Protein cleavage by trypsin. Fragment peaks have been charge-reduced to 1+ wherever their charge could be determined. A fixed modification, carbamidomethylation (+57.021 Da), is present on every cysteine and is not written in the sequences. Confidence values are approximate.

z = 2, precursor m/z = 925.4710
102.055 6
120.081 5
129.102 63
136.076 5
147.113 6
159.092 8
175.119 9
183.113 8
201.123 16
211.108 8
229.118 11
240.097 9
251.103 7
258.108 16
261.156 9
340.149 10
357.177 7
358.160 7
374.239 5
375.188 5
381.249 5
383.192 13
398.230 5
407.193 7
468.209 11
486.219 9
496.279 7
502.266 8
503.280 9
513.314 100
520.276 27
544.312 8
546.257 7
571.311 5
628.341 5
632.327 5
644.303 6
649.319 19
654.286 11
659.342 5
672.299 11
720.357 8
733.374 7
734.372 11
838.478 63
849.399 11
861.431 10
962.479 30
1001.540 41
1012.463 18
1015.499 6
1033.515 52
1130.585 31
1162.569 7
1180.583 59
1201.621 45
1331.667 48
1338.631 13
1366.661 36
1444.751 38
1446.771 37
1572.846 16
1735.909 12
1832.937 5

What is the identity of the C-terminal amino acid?
The residue is arginine (R).

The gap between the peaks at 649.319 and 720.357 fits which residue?
Gap 71.038: alanine (A), residue mass 71.037.

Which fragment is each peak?
y1	175.119
y4	513.314
y5	628.341
y7	838.478
y8	1001.540
y9	1130.585
y10	1201.621
b3	407.193
b4	520.276
b5	649.319
b6	720.357
b7	849.399
b8	1012.463
b4-H2O	502.266
b9-H2O 2+	546.257
a2	251.103
imm. E	102.055
imm. Y	136.076

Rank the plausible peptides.
DYKLEAEYPLDPLQR
Confidence in the match: almost certain